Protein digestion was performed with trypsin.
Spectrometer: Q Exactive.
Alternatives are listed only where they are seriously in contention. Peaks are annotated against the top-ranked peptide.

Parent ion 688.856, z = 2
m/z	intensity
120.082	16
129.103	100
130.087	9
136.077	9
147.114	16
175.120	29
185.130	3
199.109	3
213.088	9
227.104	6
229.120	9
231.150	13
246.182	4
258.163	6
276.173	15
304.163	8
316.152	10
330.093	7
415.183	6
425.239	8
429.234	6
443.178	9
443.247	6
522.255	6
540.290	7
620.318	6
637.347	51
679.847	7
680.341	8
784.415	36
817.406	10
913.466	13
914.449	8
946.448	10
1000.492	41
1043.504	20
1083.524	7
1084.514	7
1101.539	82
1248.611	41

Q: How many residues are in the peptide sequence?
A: Residues: 11.

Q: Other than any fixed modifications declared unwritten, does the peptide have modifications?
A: Negative.

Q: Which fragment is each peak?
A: 175.12: y1 | 304.16: y2 | 540.29: y4 | 637.35: y5 | 784.42: y6 | 913.47: y7 | 1000.49: y8 | 1101.54: y9 | 1248.61: y10 | 276.17: b2 | 620.32: y5-NH3 | 1083.52: y9-H2O | 1084.51: y9-NH3 | 258.16: b2-H2O | 679.85: precursor-H2O^2+ | 680.34: precursor-NH3^2+ | 229.12: internal VE | 120.08: immonium F

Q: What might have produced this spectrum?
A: KFTSEFPHVER
Conf.: confident, 99%
Lower-ranked matches: none

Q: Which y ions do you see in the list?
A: y1, y2, y4, y5, y6, y7, y8, y9 and y10.